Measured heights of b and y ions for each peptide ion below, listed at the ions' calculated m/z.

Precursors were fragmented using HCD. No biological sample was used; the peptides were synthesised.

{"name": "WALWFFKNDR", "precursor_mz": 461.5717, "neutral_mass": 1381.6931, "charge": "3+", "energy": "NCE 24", "mz_values": [175.119, 258.124, 266.646, 290.146, 371.208, 404.189, 413.714, 506.754, 532.284, 563.296, 598.814, 679.352, 826.421, 1012.500], "intensity_values": [10, 10, 3, 3, 5, 11, 9, 27, 11, 51, 100, 18, 19, 3], "ann": ["y1+", "b2+", "y4++", "y2+", "b3+", "y3+", "y6++", "y7++", "y4+", "y8++", "y9++", "y5+", "y6+", "y7+"]}

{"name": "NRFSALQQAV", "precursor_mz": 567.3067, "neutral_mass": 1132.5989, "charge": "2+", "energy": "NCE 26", "mz_values": [118.086, 189.123, 271.151, 317.182, 345.190, 409.219, 445.241, 473.249, 505.252, 508.767, 576.289, 689.373, 817.432, 945.490, 1016.527], "intensity_values": [18, 32, 9, 15, 21, 55, 7, 70, 10, 60, 39, 95, 100, 62, 15], "ann": ["y1+", "y2+", "b2+", "y3+", "b6++", "b7++", "y4+", "b8++", "b4+", "b9++", "b5+", "b6+", "b7+", "b8+", "b9+"]}

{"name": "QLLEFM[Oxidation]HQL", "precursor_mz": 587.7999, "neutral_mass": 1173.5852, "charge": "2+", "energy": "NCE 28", "mz_values": [132.102, 242.150, 260.160, 346.165, 355.234, 397.219, 410.687, 458.223, 484.277, 522.253, 544.255, 691.323, 820.366, 915.439, 933.450, 1046.534], "intensity_values": [5, 61, 12, 6, 24, 50, 4, 10, 4, 18, 32, 96, 82, 10, 100, 11], "ann": ["y1+", "b2+", "y2+", "y5++", "b3+", "y3+", "y6++", "b7++", "b4+", "b8++", "y4+", "y5+", "y6+", "b7+", "y7+", "y8+"]}

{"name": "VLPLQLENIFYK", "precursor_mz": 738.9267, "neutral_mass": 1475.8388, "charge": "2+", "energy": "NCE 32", "mz_values": [147.113, 213.160, 310.176, 310.213, 423.297, 457.245, 527.782, 551.355, 570.329, 584.324, 632.850, 664.439, 684.372, 689.392, 793.482, 813.414, 907.525, 926.498, 1054.557, 1167.641, 1264.694, 1377.778], "intensity_values": [17, 26, 28, 8, 1, 30, 3, 2, 9, 4, 100, 1, 19, 7, 1, 34, 1, 54, 61, 25, 38, 1], "ann": ["y1+", "b2+", "y2+", "b3+", "b4+", "y3+", "y8++", "b5+", "y4+", "y9++", "y10++", "b6+", "y5+", "y11++", "b7+", "y6+", "b8+", "y7+", "y8+", "y9+", "y10+", "y11+"]}

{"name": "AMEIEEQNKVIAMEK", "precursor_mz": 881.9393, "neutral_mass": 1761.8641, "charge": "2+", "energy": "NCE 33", "mz_values": [147.113, 203.085, 276.155, 332.127, 407.196, 478.233, 591.317, 659.837, 690.385, 716.379, 932.523, 1060.582, 1172.562, 1189.625, 1318.667], "intensity_values": [36, 77, 43, 100, 37, 49, 49, 11, 15, 14, 20, 14, 19, 20, 43], "ann": ["y1+", "b2+", "y2+", "b3+", "y3+", "y4+", "y5+", "y11++", "y6+", "y12++", "y8+", "y9+", "b10+", "y10+", "y11+"]}

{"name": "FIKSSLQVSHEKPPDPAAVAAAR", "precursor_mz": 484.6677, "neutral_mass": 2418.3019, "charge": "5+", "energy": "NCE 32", "mz_values": [159.100, 175.119, 194.619, 244.153, 246.156, 261.160, 317.193, 363.716, 388.230, 402.734, 476.287, 487.299, 518.283, 539.290, 558.336, 563.319, 564.314, 565.302, 597.653, 621.332, 628.835, 645.011, 678.034, 692.883, 726.426, 741.409, 758.897, 804.461, 847.449, 967.013, 990.562, 1256.663], "intensity_values": [2, 23, 8, 1, 28, 8, 68, 1, 100, 3, 3, 10, 3, 1, 6, 3, 2, 12, 5, 15, 3, 24, 3, 2, 2, 1, 1, 3, 7, 3, 1, 1], "ann": ["y3++", "y1+", "y4++", "y5++", "y2+", "b2+", "y3+", "y8++", "y4+", "b7++", "b4+", "y5+", "y11++", "y16+++", "y6+", "b5+", "b10++", "b15+++", "b16+++", "b17+++", "b11++", "b18+++", "b19+++", "b12++", "y8+", "b13++", "y15++", "b7+", "b15++", "b18++", "b9+", "b11+"]}

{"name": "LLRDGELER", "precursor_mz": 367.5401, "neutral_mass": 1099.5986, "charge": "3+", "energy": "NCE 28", "mz_values": [175.119, 192.142, 209.126, 227.175, 249.655, 304.162, 342.687, 383.277, 399.229, 417.246, 437.723, 494.265, 498.303, 546.288, 555.325, 603.310, 684.367, 718.337, 797.452], "intensity_values": [9, 1, 1, 1, 1, 10, 1, 1, 1, 14, 26, 100, 1, 1, 3, 3, 8, 3, 1], "ann": ["y1+", "b3++", "y3++", "b2+", "b4++", "y2+", "b6++", "b3+", "b7++", "y3+", "y7++", "y8++", "b4+", "y4+", "b5+", "y5+", "b6+", "y6+", "b7+"]}

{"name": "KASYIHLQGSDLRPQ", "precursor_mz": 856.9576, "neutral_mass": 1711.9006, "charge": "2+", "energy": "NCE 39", "mz_values": [147.076, 200.139, 244.129, 287.171, 400.230, 450.235, 513.314, 563.319, 575.802, 628.341, 657.346, 700.378, 715.373, 772.395, 813.462, 900.453, 1013.537, 1150.596, 1200.601, 1263.680, 1513.776], "intensity_values": [10, 7, 47, 6, 4, 7, 100, 4, 4, 2, 5, 10, 3, 23, 4, 31, 45, 48, 2, 9, 3], "ann": ["y1+", "b2+", "y2+", "b3+", "y3+", "b4+", "y4+", "b5+", "y10++", "y5+", "b12++", "b6+", "y6+", "y7+", "b7+", "y8+", "y9+", "y10+", "b11+", "y11+", "y13+"]}

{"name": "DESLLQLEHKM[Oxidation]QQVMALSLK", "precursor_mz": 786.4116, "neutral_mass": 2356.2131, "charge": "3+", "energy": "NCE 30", "mz_values": [147.113, 245.077, 260.197, 332.109, 347.229, 445.193, 531.350, 558.277, 662.391, 715.386, 761.459, 836.450, 900.479, 957.021, 1057.079], "intensity_values": [62, 100, 14, 92, 40, 19, 13, 15, 13, 48, 16, 36, 51, 66, 43], "ann": ["y1+", "b2+", "y2+", "b3+", "y3+", "b4+", "y5+", "b5+", "y6+", "y12++", "y7+", "y14++", "y15++", "y16++", "y18++"]}

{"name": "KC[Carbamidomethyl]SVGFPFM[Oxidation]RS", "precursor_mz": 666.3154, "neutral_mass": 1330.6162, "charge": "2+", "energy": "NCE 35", "mz_values": [106.050, 262.151, 289.133, 327.157, 376.165, 409.186, 475.233, 532.255, 556.255, 602.268, 613.794, 653.308, 679.323, 776.376, 800.376, 857.397, 923.444, 956.466, 1043.498, 1203.529], "intensity_values": [4, 19, 87, 4, 20, 6, 21, 9, 7, 3, 3, 100, 29, 10, 17, 79, 3, 21, 58, 31], "ann": ["y1+", "y2+", "b2+", "y5++", "b3+", "y3+", "b4+", "b5+", "y4+", "y10++", "b10++", "y5+", "b6+", "b7+", "y6+", "y7+", "b8+", "y8+", "y9+", "y10+"]}